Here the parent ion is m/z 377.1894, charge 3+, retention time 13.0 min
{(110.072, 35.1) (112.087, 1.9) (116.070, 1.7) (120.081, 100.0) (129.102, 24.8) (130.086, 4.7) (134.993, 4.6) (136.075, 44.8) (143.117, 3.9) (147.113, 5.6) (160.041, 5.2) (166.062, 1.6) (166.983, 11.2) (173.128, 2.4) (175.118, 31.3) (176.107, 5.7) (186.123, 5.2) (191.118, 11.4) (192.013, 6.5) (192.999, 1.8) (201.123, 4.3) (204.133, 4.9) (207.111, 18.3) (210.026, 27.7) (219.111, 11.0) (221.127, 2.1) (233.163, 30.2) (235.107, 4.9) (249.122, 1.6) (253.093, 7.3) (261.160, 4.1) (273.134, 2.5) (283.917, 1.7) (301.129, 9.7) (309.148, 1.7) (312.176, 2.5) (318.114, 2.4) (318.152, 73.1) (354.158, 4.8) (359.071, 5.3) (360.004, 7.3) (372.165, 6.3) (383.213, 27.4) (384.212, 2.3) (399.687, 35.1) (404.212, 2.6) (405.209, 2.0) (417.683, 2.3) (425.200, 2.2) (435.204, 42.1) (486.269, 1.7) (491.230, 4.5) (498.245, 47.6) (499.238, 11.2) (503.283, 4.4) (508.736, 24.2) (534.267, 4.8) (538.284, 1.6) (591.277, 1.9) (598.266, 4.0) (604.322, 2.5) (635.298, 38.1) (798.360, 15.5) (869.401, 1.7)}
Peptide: LFAYHDAHR
Est. probability: 99%
Mods: none; Molecular formula: C52H72N16O13; Error: -0.1 ppm; Intensity explained: 76%; Protein: Vegetative catalase (katA, P26901); Species: Bacillus subtilis; Residues the ladder does not order: none
Explained peaks:
m/z 120.081: immonium F
m/z 318.152: y5++
m/z 498.245: y4
m/z 136.075: immonium Y
m/z 435.204: y7++
m/z 635.298: y5
m/z 399.687: y6++
m/z 110.072: immonium H
m/z 175.118: y1
m/z 233.163: a2
m/z 383.213: y3
m/z 508.736: y8++
m/z 207.111: AY-CO internal
m/z 798.360: y6
m/z 191.118: FA-CO internal
m/z 219.111: FA internal
m/z 301.129: YH internal
m/z 253.093: HD internal
m/z 372.165: AYH internal
m/z 235.107: AY internal
m/z 261.160: b2
m/z 312.176: y2
m/z 273.134: YH-CO internal
m/z 112.087: immonium R-NH3
m/z 869.401: y7
m/z 309.148: y5-H2O++

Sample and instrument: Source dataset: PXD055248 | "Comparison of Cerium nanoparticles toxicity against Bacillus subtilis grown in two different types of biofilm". The sample was sourced from Bacillus subtilis. The study compares the proteome of Bacillus subtilis grown in two biofilm modes, pellicle biofilm and swarming, and the bacterial response to cerium oxide and SiO2 nanoparticles at high and low concentrations in each mode. Shotgun proteomics was used to find differences linked to growth mode, such as sporulation, and to nanoparticle exposure, such as iron homeostasis. Experimental condition: strain: NCIB3610. The proteins were cleaved with trypsin. Tandem mass spectra were obtained on Q Exactive.